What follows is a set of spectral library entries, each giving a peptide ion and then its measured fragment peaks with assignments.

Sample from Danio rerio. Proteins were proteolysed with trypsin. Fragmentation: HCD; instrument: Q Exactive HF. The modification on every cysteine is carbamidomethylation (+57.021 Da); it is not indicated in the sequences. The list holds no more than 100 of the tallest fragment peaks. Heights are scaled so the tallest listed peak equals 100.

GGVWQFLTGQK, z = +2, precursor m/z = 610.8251
147.113/12 [y1]
159.092/100 [immonium W]
168.102/14
170.061/19
204.114/11
214.120/11 [b3]
239.095/17
298.118/11
304.001/49
315.145/20 [internal WQ]
332.194/17 [y3]
355.071/64
379.335/10
400.198/20 [b4]
433.240/44 [y4]
544.281/12
546.322/24 [y5]
574.162/13
622.115/13
690.567/12
690.684/15
693.396/80 [y6]
795.410/17
804.424/45 [y7-NH3]
821.452/44 [y7]
1007.534/57 [y8]
Est. probability: 99%

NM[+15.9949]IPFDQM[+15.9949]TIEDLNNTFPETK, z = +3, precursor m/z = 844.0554
147.113/4 [y1]
170.092/4
181.061/14
182.068/3
187.145/4 [internal TI-CO]
198.087/3 [b2-CH4SO]
201.123/3
215.139/3 [internal TI]
217.133/2
227.103/5 [internal PE]
230.150/5 [y2-H2O]
231.080/3
245.059/5 [b2-NH3]
248.160/21 [y2]
249.123/3 [internal TF]
262.085/95 [b2]
303.998/6
311.171/8 [b3-CH4SO]
312.130/5
313.120/2
328.150/7 [internal PET]
330.144/3
347.174/5 [a3]
358.158/3 [internal IED]
359.193/3 [y3-H2O]
360.157/3 [internal PFD]
375.169/51 [b3]
416.224/3
438.233/2
456.245/5 [y4-H2O]
459.202/3
474.184/2
474.255/100 [y4]
474.336/2
488.213/6 [internal PFDQ]
505.207/7
546.729/4
555.736/3
589.268/2
603.299/3
619.289/5 [b5]
621.322/21 [y5]
635.247/6 [internal PFDQM[+15.9949]]
690.098/3
704.363/2 [y6-H2O]
718.286/12
722.369/11 [y6]
734.309/6 [b6]
736.302/4
803.367/2
816.357/3
817.328/2
821.389/5
831.367/7
836.414/13 [y7]
849.376/6
862.378/7 [b7]
863.370/3
897.406/2
932.436/2 [y8-H2O]
933.423/6 [y8-NH3]
946.912/4
950.456/18 [y8]
960.409/2
962.422/2
978.416/4
992.387/2 [b8-NH3]
1009.414/5 [b8]
1029.469/2
1030.466/2
1046.494/4 [y18-CH4SO^2]
1047.511/2
1060.969/2
1061.479/4
1063.537/7 [y9]
1069.480/2 [y18-H2O^2]
1069.984/8 [y18-NH3^2]
1075.453/4
1078.494/4 [y18^2]
1078.989/7 [y18^2 isotope]
1092.454/7 [b9-H2O]
1093.447/16
1110.462/7 [b9]
1126.502/2
1161.528/3 [y10-NH3]
1178.561/14 [y10]
1188.526/2
1206.542/4
1207.525/2
1223.541/4 [b10]
1289.603/5 [y11-H2O]
1290.584/7 [y11-NH3]
1307.612/24 [y11]
1403.656/2 [y12-NH3]
1420.679/5 [y12]
1467.602/2 [b12]
1517.662/2
1518.650/3
1521.734/3 [y13]
1522.728/4 [y13 isotope]
Est. probability: 99%